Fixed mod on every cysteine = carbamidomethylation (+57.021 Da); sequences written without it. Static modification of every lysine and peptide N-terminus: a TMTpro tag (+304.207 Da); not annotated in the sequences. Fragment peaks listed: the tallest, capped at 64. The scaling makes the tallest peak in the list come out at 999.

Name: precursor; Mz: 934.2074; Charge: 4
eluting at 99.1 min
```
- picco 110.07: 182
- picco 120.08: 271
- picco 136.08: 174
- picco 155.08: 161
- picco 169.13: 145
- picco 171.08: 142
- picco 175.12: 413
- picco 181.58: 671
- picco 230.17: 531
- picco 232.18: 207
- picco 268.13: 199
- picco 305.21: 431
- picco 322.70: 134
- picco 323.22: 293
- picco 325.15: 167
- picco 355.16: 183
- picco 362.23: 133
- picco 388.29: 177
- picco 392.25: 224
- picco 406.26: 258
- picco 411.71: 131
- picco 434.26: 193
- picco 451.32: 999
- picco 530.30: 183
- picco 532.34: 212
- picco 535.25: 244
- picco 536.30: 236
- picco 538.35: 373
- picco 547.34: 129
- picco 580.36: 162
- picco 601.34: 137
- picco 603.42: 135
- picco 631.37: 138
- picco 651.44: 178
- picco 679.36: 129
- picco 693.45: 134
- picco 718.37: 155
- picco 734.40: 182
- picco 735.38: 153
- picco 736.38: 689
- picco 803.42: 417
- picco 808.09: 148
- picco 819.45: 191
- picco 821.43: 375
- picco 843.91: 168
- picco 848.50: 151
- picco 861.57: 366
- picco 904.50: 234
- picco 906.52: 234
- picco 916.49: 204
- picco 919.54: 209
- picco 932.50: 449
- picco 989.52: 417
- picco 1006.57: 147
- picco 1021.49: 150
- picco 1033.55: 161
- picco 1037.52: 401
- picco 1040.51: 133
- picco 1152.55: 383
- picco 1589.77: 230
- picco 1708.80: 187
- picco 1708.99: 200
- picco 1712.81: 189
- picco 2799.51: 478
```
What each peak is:
175.12 y1 +R
530.30 y5
601.34 y6 +A
819.45 y8 +AF
1037.52 y10 +MS
1152.55 y11 +D
1589.77 y16
843.91 y17++ +P
392.25 b1 +S
679.36 b4 +GET
736.38 b5 +G
932.50 b7 +PV
989.52 b8 +G
904.50 a7
268.13 P(ox)GP internal
325.15 GPP(ox)G internal
355.16 SP(ox)GP internal
535.25 P(ox)GPP(ox)GP internal
120.08 imm. F
305.21 tag ion
Putative peptide: SGETGPVGP(ox)P(ox)GSP(ox)GPP(ox)GPPGPPGP(ox)GIDMSAFAGLGQR (prob. 10%); alternatively SGETGPVGP(ox)P(ox)GSP(ox)GPPGPP(ox)GPPGP(ox)GIDMSAFAGLGQR (prob. 10%); alternatively SGETGPVGPP(ox)GSP(ox)GP(ox)PGPP(ox)GPPGP(ox)GIDMSAFAGLGQR (prob. 5%); alternatively SGETGPVGPP(ox)GSP(ox)GP(ox)P(ox)GPPGPPGP(ox)GIDMSAFAGLGQR (prob. 5%)
The site of the modification is ambiguous.
Observed mass: 3732.800 Da

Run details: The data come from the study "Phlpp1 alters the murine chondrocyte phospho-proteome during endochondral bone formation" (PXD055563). The origin of the sample is Mus musculus. Conditions of this sample: material: chondrocytes; extract: total protein (unenriched); fraction: 02. Protein digestion was performed with trypsin. For these measurements the instrument was Orbitrap Fusion Lumos.